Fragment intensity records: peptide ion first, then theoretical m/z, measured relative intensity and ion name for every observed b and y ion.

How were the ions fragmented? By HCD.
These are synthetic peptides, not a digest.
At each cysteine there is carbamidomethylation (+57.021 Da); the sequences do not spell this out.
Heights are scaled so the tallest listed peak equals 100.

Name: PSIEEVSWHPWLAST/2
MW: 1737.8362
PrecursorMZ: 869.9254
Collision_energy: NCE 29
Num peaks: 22
185.092 99 b2
207.098 18 y2
298.176 41 b3
427.219 65 b4
533.254 19 b9 2+
556.261 69 b5
655.330 32 b6
674.351 100 y6
674.820 40 b11 2+
731.362 51 b12 2+
742.362 13 b7
766.880 37 b13 2+
811.410 19 y7
928.441 12 b8
1065.500 64 b9
1084.521 62 y9
1183.589 51 y10
1312.632 49 y11
1348.632 12 b11
1441.675 37 y12
1554.759 17 y13
1641.791 16 y14

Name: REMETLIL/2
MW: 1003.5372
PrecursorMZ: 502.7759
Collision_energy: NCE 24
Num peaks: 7
132.102 22 y1
245.186 24 y2
324.145 1 b5 2+
380.687 8 b6 2+
647.282 14 b5
760.366 100 b6
873.450 41 b7

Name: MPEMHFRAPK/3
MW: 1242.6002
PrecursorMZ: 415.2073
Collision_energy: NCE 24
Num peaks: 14
147.113 2 y1
229.101 1 b2
244.166 2 y2
315.203 1 y3
358.143 2 b3
378.219 2 y6 2+
443.739 6 y7 2+
471.304 1 y4
508.261 10 y8 2+
556.787 100 y9 2+
618.372 4 y5
755.431 3 y6
886.472 3 y7
1015.514 1 y8

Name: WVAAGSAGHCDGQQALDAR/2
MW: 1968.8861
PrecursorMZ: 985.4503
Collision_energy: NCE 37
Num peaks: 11
175.119 20 y1
246.156 100 y2
286.155 29 b2
357.192 11 b3
361.183 9 y3
673.363 13 y6
858.443 43 y8
973.470 21 y9
1133.500 30 y10
1327.581 10 y12
1684.746 9 y17

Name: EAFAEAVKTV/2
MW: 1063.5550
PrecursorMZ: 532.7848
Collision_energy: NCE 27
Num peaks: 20
118.086 14 y1
201.087 98 b2
219.134 42 y2
323.692 1 y6 2+
347.229 91 y3
348.155 53 b3
359.211 5 y7 2+
419.193 27 b4
432.745 20 y8 2+
446.297 34 y4
468.263 1 y9 2+
474.245 1 b9 2+
517.334 79 y5
548.235 6 b5
619.272 14 b6
646.377 100 y6
717.414 89 y7
864.483 45 y8
935.520 5 y9
947.483 8 b9

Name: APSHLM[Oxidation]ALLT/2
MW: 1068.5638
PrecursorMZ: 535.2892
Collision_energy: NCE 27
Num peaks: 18
120.066 27 y1
169.097 1 b2
233.150 31 y2
256.129 1 b3
327.157 6 b6 2+
346.234 1 y3
362.676 13 b7 2+
393.188 2 b4
417.271 1 y4
419.218 38 b8 2+
475.760 8 b9 2+
506.272 3 b5
564.306 1 y5
653.308 12 b6
724.345 32 b7
837.429 100 b8
901.481 1 y8
950.513 30 b9

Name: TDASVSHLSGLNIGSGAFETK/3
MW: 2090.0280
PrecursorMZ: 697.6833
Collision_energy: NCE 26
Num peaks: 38
147.113 3 y1
217.082 23 b2
248.160 7 y2
288.119 6 b3
375.151 3 b4
377.203 3 y3
455.237 3 y9 2+
474.219 1 b5
478.228 2 b10 2+
512.259 1 y10 2+
524.271 8 y4
534.770 4 b11 2+
568.801 2 y11 2+
591.791 21 b12 2+
595.309 7 y5
648.333 10 b13 2+
652.330 16 y6
676.844 2 b14 2+
720.360 1 b15 2+
739.362 23 y7
765.899 2 y15 2+
796.384 100 y8
809.415 5 y16 2+
811.394 8 b8
858.949 3 y17 2+
898.427 6 b9
902.465 8 y18 2+
909.468 15 y9
937.984 18 y19 2+
955.448 10 b10
995.497 4 y20 2+
1023.511 8 y10
1068.532 16 b11
1182.575 32 b12
1193.616 2 y12
1280.648 3 y13
1295.659 1 b13
1393.732 1 y14

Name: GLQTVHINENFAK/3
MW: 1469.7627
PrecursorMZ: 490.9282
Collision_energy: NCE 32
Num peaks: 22
147.113 35 y1
171.113 50 b2
183.113 1 y3 2+
218.150 31 y2
240.134 1 y4 2+
299.171 5 b3
365.218 13 y3
400.219 1 b4
418.219 1 y7 2+
479.261 17 y4
486.749 100 y8 2+
536.283 16 y9 2+
586.807 27 y10 2+
608.304 12 y5
636.346 1 b6
650.836 18 y11 2+
722.347 43 y6
835.431 37 y7
972.490 24 y8
1071.558 6 y9
1106.559 1 b10
1172.606 1 y10